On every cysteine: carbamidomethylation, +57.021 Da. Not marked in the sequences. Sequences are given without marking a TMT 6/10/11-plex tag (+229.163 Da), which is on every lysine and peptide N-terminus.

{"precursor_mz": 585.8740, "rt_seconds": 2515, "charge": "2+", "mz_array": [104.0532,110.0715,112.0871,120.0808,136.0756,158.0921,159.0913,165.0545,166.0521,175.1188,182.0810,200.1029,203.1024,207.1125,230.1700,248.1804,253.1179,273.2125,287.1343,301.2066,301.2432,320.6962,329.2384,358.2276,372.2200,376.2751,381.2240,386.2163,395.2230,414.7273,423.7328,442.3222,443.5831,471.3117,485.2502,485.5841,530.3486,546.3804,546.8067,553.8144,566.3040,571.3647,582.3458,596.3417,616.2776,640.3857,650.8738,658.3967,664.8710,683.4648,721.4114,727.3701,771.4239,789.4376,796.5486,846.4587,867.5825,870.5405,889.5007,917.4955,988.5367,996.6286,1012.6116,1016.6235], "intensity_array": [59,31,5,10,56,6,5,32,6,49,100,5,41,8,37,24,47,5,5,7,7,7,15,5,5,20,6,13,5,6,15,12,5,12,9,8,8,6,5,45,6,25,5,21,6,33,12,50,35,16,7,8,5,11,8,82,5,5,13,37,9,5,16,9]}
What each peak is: y1+ = 175.1188, y8+ = 870.5405, b1+ = 301.2066, b2+ = 358.2276, b3+ = 471.3117, b5+ = 683.4648, b6+ = 796.5486, b7+ = 867.5825, b8+ = 996.6286, y1-NH3+ = 158.0921, y2-NH3+ = 287.1343, a1+ = 273.2125, immonium R-NH3 = 112.0871, whole tag = 230.1700
Best hit: AGILVLAER (strong, 90%)
Molecular formula: C50[13C]4H96N13[15N]O14; Monoisotopic mass: 1169.7335 Da; Error: -0.0 ppm; Backbone bonds with an ion: 7 of 8; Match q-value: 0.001

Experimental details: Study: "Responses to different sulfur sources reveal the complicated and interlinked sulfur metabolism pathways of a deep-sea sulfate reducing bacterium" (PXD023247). Sample source (organism): Oceanidesulfovibrio marinus. Recorded for this sample: run type: fraction series; strain: CS1; material: cells. The protease here was trypsin. The instrument was Q Exactive Plus, and the fragmentation method was HCD.